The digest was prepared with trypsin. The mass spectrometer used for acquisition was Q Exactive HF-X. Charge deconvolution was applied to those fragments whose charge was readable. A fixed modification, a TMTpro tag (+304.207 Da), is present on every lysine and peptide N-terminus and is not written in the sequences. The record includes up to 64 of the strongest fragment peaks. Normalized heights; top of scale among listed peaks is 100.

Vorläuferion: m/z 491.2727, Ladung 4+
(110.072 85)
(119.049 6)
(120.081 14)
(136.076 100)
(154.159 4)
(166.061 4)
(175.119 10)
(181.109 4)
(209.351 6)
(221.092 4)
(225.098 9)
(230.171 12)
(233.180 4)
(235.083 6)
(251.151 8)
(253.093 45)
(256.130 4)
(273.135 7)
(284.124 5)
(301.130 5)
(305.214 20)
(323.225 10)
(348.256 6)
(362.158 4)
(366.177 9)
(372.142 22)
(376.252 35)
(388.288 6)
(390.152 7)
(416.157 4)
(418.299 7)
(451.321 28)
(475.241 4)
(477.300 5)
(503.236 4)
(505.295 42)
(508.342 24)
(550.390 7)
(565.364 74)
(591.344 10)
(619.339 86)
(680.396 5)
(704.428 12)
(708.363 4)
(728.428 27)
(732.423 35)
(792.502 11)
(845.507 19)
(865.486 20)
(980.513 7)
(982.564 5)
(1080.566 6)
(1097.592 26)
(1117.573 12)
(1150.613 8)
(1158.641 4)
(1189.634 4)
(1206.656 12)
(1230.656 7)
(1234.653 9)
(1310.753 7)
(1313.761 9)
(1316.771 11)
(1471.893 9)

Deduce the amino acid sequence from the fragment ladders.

The precursor's neutral mass is 1961.062 Da, given m/z 491.2727 and charge 4+.

y ions read from the C-terminal end; the starting point is water plus a proton (19.018):
y1 451.321: +432.303 = K(+304.21)
y2 508.342: +57.021 = G
y3 565.364: +57.022 = G
y4 728.428: +163.064 = Y
y5 865.486: +137.058 = H
y6 980.513: +115.027 = D
y7 1117.573: +137.060 = H
y8 1230.656: +113.083 = L/I
Last y ion to MH+: 731.41 = an unread stretch

b ions: N-terminus first, starting mass one proton (1.007):
b1 376.252: +375.245 = A with the terminal +304.21
b2 505.295: +129.043 = E
b3 619.339: +114.044 = N
b4 732.423: +113.084 = L/I
b5 845.507: +113.084 = L/I
b6 982.564: +137.057 = H
b7 1097.592: +115.028 = D
b8 1234.653: +137.061 = H

The peptide AENLLHDHYGGK is the match, with a theoretical mass of 1961.062 Da. The steps do not tell L from I, so the letters chosen there are not shown by the ladders.

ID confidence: 99%
Peaks accounted for:
mz,ion
136.076,immonium Y
619.339,b3+
110.072,immonium H
565.364,y3+
253.093,int(HD)
505.295,b2+
376.252,b1+
732.423,b4+
451.321,y1+
728.428,y4+
1097.592,b7+
508.342,y2+
305.214,cleaved tag
865.486,y5+
845.507,b5+
1206.656,a8+
1117.573,y7+
704.428,a4+
591.344,a3+
225.098,int(HD-CO)
366.177,int(LHD)
1234.653,b8+
251.151,int(LH)
980.513,y6+
273.135,int(HY-CO)
390.152,int(HDH)
1230.656,y8+
1080.566,b7-NH3+
348.256,a1+
982.564,b6+
301.130,int(HY)
477.300,a2+
416.157,int(DHY)
503.236,int(LHDH)
221.092,int(YG)